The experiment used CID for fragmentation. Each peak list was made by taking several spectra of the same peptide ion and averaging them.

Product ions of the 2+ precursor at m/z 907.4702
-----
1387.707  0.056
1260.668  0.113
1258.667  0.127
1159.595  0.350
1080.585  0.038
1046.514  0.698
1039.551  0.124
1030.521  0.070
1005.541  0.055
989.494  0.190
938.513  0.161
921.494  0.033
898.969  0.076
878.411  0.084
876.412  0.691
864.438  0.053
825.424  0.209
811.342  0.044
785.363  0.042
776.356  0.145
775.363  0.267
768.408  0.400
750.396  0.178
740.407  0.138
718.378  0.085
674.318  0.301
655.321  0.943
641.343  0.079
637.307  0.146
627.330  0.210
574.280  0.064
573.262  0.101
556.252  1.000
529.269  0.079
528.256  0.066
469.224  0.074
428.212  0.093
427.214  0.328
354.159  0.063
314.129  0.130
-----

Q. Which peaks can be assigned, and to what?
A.
674.318	y6
775.363	y7
876.412	y8
989.494	y9
1046.514	y10
1159.595	y11
1258.667	y12
1387.707	y13
314.129	b3
427.214	b4
556.252	b5
655.321	b6
768.408	b7
825.424	b8
938.513	b9
1039.551	b10
637.307	b6-H2O
750.396	b7-H2O
528.256	a5
627.330	a6
740.407	a7
469.224	internal PELE
428.212	b4 isotope
776.356	y7 isotope

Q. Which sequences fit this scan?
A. {"SPELEVLGLTTTFGNVH": "high, 99%"}